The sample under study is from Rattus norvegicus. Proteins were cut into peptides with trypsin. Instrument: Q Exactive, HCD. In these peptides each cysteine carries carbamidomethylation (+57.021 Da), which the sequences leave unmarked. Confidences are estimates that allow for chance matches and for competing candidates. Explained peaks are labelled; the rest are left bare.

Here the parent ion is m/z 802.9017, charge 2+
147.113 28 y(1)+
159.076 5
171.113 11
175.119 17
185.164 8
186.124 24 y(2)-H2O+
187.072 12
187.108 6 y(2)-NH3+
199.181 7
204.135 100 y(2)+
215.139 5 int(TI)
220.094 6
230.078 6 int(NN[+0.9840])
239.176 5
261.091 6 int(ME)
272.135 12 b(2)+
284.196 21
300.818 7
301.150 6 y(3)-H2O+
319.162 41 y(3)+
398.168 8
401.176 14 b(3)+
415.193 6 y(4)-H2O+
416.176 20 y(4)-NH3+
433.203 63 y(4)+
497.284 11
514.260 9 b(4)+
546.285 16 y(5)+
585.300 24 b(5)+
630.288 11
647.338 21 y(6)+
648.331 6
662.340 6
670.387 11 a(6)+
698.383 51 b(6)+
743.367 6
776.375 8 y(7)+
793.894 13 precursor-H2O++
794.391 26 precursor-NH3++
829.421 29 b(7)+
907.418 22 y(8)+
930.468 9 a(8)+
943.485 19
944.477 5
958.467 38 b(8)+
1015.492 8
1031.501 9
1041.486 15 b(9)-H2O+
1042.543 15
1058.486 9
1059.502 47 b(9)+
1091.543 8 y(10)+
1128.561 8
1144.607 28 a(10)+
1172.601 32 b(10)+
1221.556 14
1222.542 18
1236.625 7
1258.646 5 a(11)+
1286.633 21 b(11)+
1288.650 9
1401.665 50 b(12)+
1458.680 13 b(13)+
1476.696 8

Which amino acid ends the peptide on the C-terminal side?
It is lysine (K).

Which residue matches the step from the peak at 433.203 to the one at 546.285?
The gap comes to 113.082. The residue that fits is leucine or isoleucine (L/I), residue mass 113.084.

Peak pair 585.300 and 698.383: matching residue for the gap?
They sit 113.083 apart, and that matches leucine or isoleucine (L/I) (residue mass 113.084).

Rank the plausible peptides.
RDEIAIMETINN[+0.9840]GK - 0.99

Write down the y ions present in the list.
y1, y2, y3, y4, y5, y6, y7, y8 and y10.